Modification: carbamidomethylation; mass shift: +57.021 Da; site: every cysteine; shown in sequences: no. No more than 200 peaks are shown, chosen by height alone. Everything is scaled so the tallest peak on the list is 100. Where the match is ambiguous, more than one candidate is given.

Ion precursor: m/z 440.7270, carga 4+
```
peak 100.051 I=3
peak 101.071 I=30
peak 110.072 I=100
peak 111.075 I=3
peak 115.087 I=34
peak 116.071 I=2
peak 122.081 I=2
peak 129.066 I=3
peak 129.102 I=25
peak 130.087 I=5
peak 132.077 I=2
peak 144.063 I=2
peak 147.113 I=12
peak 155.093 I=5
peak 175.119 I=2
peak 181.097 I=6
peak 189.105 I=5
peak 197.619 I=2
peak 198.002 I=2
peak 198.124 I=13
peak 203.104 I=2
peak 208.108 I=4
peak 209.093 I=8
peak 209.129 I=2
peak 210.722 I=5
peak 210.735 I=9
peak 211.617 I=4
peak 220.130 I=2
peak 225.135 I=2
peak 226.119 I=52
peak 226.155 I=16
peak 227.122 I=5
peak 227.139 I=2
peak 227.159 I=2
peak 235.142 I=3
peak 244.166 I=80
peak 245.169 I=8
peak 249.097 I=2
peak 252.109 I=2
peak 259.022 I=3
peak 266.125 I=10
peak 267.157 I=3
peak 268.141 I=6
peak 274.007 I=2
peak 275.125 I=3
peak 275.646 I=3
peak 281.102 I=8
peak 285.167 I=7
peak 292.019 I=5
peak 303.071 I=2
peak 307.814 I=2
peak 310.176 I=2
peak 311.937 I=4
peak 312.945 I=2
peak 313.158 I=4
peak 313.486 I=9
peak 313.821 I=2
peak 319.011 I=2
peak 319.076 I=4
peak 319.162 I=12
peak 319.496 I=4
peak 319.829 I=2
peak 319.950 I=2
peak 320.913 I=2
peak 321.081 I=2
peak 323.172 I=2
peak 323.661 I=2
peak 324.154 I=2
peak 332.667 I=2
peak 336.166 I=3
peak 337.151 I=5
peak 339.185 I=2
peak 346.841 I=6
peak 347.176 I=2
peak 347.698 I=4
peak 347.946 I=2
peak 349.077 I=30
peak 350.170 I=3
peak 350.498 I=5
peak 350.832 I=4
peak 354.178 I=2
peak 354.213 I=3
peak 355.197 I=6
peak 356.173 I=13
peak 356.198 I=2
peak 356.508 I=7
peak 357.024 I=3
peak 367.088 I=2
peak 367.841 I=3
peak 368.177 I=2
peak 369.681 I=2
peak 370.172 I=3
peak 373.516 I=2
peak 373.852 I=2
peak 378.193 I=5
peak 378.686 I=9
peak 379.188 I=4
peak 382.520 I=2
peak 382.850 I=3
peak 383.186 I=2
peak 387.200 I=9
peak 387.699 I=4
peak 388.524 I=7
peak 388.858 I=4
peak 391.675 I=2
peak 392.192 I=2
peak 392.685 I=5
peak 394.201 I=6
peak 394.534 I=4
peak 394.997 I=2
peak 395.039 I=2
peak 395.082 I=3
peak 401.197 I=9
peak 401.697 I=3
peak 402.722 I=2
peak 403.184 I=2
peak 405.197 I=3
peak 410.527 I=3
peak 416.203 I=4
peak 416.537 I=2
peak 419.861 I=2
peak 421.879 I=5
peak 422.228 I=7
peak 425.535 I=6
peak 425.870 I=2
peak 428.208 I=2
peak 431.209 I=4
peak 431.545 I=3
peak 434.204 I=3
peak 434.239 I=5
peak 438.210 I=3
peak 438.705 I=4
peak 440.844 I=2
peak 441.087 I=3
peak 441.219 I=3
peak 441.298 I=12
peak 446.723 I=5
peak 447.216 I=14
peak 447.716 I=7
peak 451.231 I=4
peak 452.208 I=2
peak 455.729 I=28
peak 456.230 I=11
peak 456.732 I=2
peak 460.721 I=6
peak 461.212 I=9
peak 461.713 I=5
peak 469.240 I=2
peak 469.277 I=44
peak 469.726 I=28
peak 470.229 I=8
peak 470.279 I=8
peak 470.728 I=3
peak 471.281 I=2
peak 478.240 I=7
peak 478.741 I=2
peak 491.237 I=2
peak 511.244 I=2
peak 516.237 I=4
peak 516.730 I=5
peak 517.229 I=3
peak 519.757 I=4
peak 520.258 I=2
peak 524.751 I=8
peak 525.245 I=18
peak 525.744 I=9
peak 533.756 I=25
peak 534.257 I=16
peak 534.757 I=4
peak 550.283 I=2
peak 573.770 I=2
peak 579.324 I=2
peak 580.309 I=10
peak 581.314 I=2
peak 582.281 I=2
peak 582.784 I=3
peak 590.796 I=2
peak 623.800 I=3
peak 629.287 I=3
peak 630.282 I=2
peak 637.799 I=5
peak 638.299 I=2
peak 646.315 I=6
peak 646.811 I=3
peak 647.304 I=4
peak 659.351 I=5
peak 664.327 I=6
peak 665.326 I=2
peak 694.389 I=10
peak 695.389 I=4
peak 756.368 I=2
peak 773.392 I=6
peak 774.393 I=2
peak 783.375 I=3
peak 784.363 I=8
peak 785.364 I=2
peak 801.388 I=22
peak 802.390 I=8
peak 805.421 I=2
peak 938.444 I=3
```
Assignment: QRHQNHHQPQPQPK (0.99)
PTMs: none | Formula: C74H114N30O21 | Theoretical neutral mass: 1758.8775 Da | Mass error: +0.8 ppm | Bond coverage: 11 of 13 | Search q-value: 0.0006
Assigned peaks: a1 at 101.071; Imm-H at 110.072; Imm-H isotope at 111.075; y1-H2O at 129.102; y1-NH3 at 130.087; y1 at 147.113; int QP-CO at 198.124; b3-NH3(2+) at 203.104; b3(2+) at 211.617; int QP at 226.119; y2-H2O at 226.155; int QP isotope at 227.122; y2-NH3 at 227.139; y2-H2O isotope at 227.159; y4(2+) at 235.142; y2 at 244.166; y2 isotope at 245.169; int NH at 252.109; int HQ at 266.125; b2-H2O at 267.157; b2-NH3 at 268.141; int HH at 275.125; b4(2+) at 275.646; b2 at 285.167; b7(3+) at 313.486; b7(3+) isotope at 313.821; int PQP at 323.172; b5-H2O(2+) at 323.661; b5-NH3(2+) at 324.154; b5(2+) at 332.667; y6-NH3(2+) at 339.185; y6(2+) at 347.698; int QPQ at 354.178; y3-H2O at 354.213; y3-NH3 at 355.197; b8(3+) at 356.173; y3-NH3 isotope at 356.198; b8(3+) isotope at 356.508; b9(3+) at 388.524; b9(3+) isotope at 388.858; b6-H2O(2+) at 392.192; b6-NH3(2+) at 392.685; b6(2+) at 401.197; b6(2+) isotope at 401.697; int HHQ at 403.184; b3-NH3 at 405.197; b3 at 422.228; b10(3+) at 431.209; b10(3+) isotope at 431.545; int QPQP at 451.231; b7-H2O(2+) at 460.721; b7-NH3(2+) at 461.212; b7-NH3(2+) isotope at 461.713; y4 at 469.277; b7(2+) at 469.726; b7(2+) isotope at 470.229; y4 isotope at 470.279; b7(2+) 2nd isotope at 470.728; y4 2nd isotope at 471.281; int HQPQ at 491.237; int HQNH at 517.229; b8-H2O(2+) at 524.751; b8-NH3(2+) at 525.245; b8-NH3(2+) isotope at 525.744; b8(2+) at 533.756; b8(2+) isotope at 534.257; b8(2+) 2nd isotope at 534.757; b4 at 550.283; b9-NH3(2+) at 573.770; y5-NH3 at 580.309; y5-NH3 isotope at 581.314; b9(2+) at 582.281; b9(2+) isotope at 582.784; b10-NH3(2+) at 637.799; b10-NH3(2+) isotope at 638.299; b10(2+) at 646.315; b10(2+) isotope at 646.811; b5-NH3 at 647.304; b5 at 664.327; b5 isotope at 665.326; y6 at 694.389; y6 isotope at 695.389; a6 at 773.392; a6 isotope at 774.393; b6-H2O at 783.375; b6-NH3 at 784.363; b6-NH3 isotope at 785.364; b6 at 801.388; b6 isotope at 802.390; y7-NH3 at 805.421; b7 at 938.444

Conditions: The biological material was derived from Macrostomum lignano. Conditions of this sample: strain: DV1. The digest was prepared with trypsin. Peptides were fragmented with HCD and the spectra were recorded on Q Exactive.